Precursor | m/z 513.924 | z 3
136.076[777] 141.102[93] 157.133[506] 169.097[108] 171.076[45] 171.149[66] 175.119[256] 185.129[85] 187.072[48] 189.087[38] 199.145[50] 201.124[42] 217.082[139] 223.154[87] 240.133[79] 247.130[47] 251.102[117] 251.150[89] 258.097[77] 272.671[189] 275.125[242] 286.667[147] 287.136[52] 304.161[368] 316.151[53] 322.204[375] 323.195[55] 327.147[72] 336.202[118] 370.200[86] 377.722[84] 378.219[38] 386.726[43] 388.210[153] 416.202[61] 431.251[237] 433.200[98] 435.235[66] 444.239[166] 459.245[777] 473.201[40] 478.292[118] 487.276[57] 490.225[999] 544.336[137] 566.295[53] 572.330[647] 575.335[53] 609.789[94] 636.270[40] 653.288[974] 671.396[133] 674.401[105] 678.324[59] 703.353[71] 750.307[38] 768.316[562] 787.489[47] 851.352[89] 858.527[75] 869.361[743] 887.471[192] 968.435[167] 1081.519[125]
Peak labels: y1 at 175.119, y2 at 304.161, y3 at 433.200, y4 at 490.225, y5 at 653.288, y5^2 at 327.147, y6 at 768.316, y7 at 869.361, y8 at 968.435, y9 at 1081.519, y10^2 at 609.789, y11^2 at 678.324, b2 at 185.129, b4 at 459.245, b5 at 572.330, b5^2 at 286.667, b6 at 671.396, b6^2 at 336.202, b7^2 at 386.726, b8 at 887.471, b8^2 at 444.239, y2-17 at 287.136, y4-17 at 473.201, y6-18 at 750.307, y7-18 at 851.352, b7-18^2 at 377.722, b8-18^2 at 435.235, a2 at 157.133, a4 at 431.251, a5 at 544.336, int GE at 187.072, int TD-28 at 189.087, int VT at 201.124, int TD at 217.082, int IH-28 at 223.154, int HH-28 at 247.130, int IH at 251.150, int HH at 275.125, int VTD at 316.151, int IHH at 388.210, int HHIV at 487.276, imm Y at 136.076
First choice: AIHHIVTDYGEER
Assignment confidence: very strong, 99%
Runners-up: n/a
Modifications: none; Chemical formula: C67H102N20O22; Theoretical neutral mass: 1538.7478 Da; Intensity explained: 83%; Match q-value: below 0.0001; Protein: N-acetylmuramoyl-L-alanine amidase (pglyrp2, A0A8P4G1N3); Taxon: Dicentrarchus labrax; Precursor neutral mass: 1538.750 Da; Order not fixed by the main ion series: A1-I2

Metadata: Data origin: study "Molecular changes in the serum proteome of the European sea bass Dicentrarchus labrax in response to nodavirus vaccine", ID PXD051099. Taxonomy: Dicentrarchus labrax. The digesting enzyme was trypsin. Instrument for these spectra: Orbitrap Exploris 480.